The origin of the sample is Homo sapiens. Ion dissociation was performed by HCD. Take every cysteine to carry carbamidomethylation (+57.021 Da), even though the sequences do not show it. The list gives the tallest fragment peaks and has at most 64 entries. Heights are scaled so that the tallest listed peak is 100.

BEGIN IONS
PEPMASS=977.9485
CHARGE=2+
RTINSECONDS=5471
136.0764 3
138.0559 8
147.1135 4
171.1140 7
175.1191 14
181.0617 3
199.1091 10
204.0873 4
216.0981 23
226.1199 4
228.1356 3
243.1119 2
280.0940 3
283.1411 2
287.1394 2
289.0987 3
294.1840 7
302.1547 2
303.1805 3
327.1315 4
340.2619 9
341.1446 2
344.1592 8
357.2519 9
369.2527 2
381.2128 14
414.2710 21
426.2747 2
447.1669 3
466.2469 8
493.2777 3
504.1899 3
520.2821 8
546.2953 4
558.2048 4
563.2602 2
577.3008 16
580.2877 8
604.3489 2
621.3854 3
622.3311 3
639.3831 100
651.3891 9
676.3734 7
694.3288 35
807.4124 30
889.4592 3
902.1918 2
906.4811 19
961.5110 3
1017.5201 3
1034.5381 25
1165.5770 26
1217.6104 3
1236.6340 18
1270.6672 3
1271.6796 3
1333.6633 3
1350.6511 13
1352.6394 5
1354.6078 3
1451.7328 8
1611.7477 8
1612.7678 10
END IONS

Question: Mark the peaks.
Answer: 175.1191 y1 +R, 303.1805 y2 +Q, 466.2469 y3 +Y, 580.2877 y4 +N, 694.3288 y5 +N, 807.4124 y6 +I, 906.4811 y7 +V, 1034.5381 y8 +Q, 1165.5770 y9 +M, 1236.6340 y10 +A, 1350.6511 y11 +N, 1451.7328 y12 +T, 1611.7477 y13 +C, 216.0981 b2 +SQ, 344.1592 b3 +Q, 504.1899 b4 +C, 563.2602 y4-NH3, 889.4592 y7-NH3, 1017.5201 y8-NH3, 327.1315 b3-NH3, 228.1356 internal QV, 289.0987 internal QC, 447.1669 internal CTNA, 136.0764 Imm-Y

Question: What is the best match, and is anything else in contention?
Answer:
1. SQQCTNAMQVINNYQR, very strong

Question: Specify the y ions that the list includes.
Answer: y1, y2, y3, y4, y5, y6, y7, y8, y9, y10, y11, y12 and y13.

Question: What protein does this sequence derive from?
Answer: Non-secretory ribonuclease (RNASE2, P10153), residues 47 to 62.

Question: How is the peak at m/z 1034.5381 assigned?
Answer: The signal at m/z 1034.5381 corresponds to y8, namely the last 8 residues (QVINNYQR), charge 1+.